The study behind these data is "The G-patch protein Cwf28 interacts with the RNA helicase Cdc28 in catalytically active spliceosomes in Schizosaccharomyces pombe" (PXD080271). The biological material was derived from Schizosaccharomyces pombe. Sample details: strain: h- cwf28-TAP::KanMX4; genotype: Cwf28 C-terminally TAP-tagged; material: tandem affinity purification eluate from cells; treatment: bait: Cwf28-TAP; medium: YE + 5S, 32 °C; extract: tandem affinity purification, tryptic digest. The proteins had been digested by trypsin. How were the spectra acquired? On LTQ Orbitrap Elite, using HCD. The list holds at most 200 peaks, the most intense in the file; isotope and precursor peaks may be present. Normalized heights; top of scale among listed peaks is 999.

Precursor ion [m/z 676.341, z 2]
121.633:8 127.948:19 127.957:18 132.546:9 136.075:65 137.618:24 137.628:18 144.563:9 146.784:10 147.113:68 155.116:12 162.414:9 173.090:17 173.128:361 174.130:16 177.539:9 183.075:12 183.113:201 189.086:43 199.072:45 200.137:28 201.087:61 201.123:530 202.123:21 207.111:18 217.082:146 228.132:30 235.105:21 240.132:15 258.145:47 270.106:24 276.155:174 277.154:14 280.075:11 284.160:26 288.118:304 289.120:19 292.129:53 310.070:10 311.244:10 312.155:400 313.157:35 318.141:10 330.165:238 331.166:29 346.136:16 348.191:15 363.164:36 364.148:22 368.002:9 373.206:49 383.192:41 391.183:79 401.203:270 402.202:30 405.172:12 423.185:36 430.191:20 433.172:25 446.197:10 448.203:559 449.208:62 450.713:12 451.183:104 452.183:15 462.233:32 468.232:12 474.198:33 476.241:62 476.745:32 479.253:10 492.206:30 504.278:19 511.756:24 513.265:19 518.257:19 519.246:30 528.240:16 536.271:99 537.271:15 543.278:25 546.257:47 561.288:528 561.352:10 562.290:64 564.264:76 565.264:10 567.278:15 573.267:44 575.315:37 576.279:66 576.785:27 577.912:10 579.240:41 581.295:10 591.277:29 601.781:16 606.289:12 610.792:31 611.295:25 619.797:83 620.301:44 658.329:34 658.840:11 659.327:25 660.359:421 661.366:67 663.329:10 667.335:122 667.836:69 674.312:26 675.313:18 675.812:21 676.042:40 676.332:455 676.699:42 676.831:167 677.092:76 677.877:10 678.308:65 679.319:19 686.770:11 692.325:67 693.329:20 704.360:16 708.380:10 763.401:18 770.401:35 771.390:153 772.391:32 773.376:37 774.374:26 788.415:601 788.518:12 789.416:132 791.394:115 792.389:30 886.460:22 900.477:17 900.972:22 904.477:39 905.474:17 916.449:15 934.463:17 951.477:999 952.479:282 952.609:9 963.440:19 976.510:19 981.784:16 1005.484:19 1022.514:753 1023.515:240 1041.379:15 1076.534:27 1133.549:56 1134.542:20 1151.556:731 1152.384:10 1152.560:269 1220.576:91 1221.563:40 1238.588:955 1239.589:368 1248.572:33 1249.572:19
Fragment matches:
147.113  y1 +K
276.155  y2 +E
391.183  y3 +D
448.203  y4 +G
561.288  y5 +L
660.359  y6 +V
788.415  y7 +Q
951.477  y8 +Y
476.241  y8(2+)
1022.514  y9 +A
511.756  y9(2+)
1151.556  y10 +E
576.279  y10(2+)
1238.588  y11 +S
619.797  y11(2+)
201.123  b2 +IS
330.165  b3 +E
401.203  b4 +A
564.264  b5 +Y
692.325  b6 +Q
791.394  b7 +V
904.477  b8 +L
1076.534  b10 +GD
258.145  y2-18
430.191  y4-18
543.278  y5-18
770.401  y7-18
771.390  y7-17
1005.484  y9-17
1133.549  y10-18
567.278  y10-18(2+)
1220.576  y11-18
1221.563  y11-17
610.792  y11-18(2+)
183.113  b2-18
312.155  b3-18
383.192  b4-18
546.257  b5-18
674.312  b6-18
773.376  b7-18
886.460  b8-18
173.128  a2
373.206  a4
536.271  a5
763.401  a7
667.335  prec-18(2+)
173.090  internal EA-28
183.075  internal EA-18
189.086  internal SE-28
199.072  internal SE-18
200.137  internal QV-28
201.087  internal EA
217.082  internal SE
228.132  internal QV
270.106  internal SEA-18
288.118  internal SEA
292.129  internal YQ
346.136  internal EAY-18
363.164  internal AYQ
364.148  internal EAY
451.183  internal SEAY
462.233  internal AYQV
492.206  internal EAYQ
504.278  internal YQVL
136.075  imm. Y
174.130  a2 13C
289.120  internal SEA 13C
313.157  b3-18 13C
331.166  b3 13C
402.202  b4 13C
449.208  y4 13C
452.183  internal SEAY 13C
476.745  y8(2+) 13C
537.271  a5 13C
562.290  y5 13C
565.264  b5 13C
576.785  y10(2+) 13C
611.295  y11-18(2+) 13C
620.301  y11(2+) 13C
661.366  y6 13C
667.836  prec-18(2+) 13C
675.313  b6-18 13C
693.329  b6 13C
772.391  y7-17 13C
774.374  b7-18 13C
789.416  y7 13C
905.474  b8 13C
952.479  y8 13C
1023.515  y9 13C
1152.560  y10 13C
1239.589  y11 13C
Hits:
1. ISEAYQVLGDEK (99%)
Modifications: none
Formula: C59H94N14O22
Bonds covered: 11 of 11
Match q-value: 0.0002
Order taken from the database: none